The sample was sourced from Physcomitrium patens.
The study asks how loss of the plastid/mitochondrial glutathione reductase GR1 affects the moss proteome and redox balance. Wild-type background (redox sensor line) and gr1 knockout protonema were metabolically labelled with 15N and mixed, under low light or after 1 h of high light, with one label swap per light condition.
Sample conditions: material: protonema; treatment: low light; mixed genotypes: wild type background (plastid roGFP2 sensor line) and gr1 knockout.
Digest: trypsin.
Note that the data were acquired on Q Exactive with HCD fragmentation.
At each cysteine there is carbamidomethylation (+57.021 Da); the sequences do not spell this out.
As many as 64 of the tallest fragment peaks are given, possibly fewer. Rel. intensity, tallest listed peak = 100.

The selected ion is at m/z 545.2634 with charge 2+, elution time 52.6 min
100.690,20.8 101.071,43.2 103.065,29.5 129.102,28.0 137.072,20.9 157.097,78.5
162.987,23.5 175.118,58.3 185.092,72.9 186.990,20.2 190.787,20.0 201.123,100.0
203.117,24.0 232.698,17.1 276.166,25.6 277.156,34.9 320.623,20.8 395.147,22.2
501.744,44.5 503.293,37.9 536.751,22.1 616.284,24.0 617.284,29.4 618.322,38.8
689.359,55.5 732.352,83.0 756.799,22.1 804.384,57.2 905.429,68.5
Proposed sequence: SPTDADNLTR
Confidence in the match: confident, 99%
Elemental formula: C43H72N14O19
Monoisotopic mass: 1088.5098 Da
Mass error: +2.2 ppm
Matched intensity: 49%
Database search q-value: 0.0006
Measured neutral mass: 1088.512 Da
Order not shown by the fragments: N7-L8
Interpreted peaks: 157.097 -> a2 | 175.118 -> y1 | 185.092 -> b2 | 276.166 -> y2 | 501.744 -> y9^2 | 503.293 -> y4 | 536.751 -> p-NH3^2 | 618.322 -> y5 | 689.359 -> y6 | 804.384 -> y7 | 905.429 -> y8